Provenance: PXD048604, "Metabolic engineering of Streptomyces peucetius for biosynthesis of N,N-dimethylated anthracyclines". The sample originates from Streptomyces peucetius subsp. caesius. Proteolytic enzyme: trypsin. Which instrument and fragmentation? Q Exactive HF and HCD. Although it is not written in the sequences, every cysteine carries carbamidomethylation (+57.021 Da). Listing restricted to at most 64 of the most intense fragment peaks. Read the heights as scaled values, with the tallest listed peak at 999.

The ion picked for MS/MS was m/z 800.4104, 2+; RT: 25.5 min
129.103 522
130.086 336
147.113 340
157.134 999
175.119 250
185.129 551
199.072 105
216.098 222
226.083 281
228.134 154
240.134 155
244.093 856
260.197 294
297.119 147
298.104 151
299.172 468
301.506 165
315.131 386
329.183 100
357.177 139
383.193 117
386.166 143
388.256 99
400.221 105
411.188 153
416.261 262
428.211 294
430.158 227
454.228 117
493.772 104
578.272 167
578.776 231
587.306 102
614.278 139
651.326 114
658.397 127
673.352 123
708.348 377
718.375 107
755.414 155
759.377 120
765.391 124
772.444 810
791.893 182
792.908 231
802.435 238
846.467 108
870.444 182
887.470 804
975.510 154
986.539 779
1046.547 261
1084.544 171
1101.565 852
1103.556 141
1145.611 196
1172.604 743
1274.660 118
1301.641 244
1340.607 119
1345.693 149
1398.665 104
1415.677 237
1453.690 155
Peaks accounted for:
| m/z | ion |
|---|---|
| 147.113 | y1 +K |
| 260.197 | y2 +L |
| 388.256 | y4 +GA |
| 658.397 | y6 +NR |
| 772.444 | y7 +N |
| 887.470 | y8 +D |
| 986.539 | y9 +V |
| 493.772 | y9²⁺ |
| 1101.565 | y10 +D |
| 1172.604 | y11 +A |
| 1301.641 | y12 +E |
| 651.326 | y12²⁺ |
| 1415.677 | y13 +N |
| 708.348 | y13²⁺ |
| 185.129 | b2 +AL |
| 299.172 | b3 +N |
| 428.211 | b4 +E |
| 614.278 | b6 +AD |
| 129.103 | y1-H2O |
| 130.086 | y1-NH3 |
| 755.414 | y7-NH3 |
| 870.444 | y8-NH3 |
| 1084.544 | y10-NH3 |
| 1398.665 | y13-NH3 |
| 411.188 | b4-NH3 |
| 157.134 | a2 |
| 400.221 | a4 |
| 791.893 | p-NH3²⁺ |
| 216.098 | int. NE-CO |
| 226.083 | int. NE-H2O |
| 228.134 | int. LN |
| 244.093 | int. NE |
| 297.119 | int. NEA-H2O |
| 315.131 | int. NEA |
| 357.177 | int. LNE |
| 430.158 | int. NEAD |
Top candidate: ALNEADVDNNRGALK (0.99)
Modified residues: none; Molecular formula: C65H110N22O25; Monoisotopic mass: 1598.8012 Da; Cleavages seen: 11 of 14; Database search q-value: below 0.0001; Taxon: Streptomyces peucetius; Precursor neutral mass: 1598.806 Da; Order not shown by the fragments: A1-L2, N10-R11, G12-A13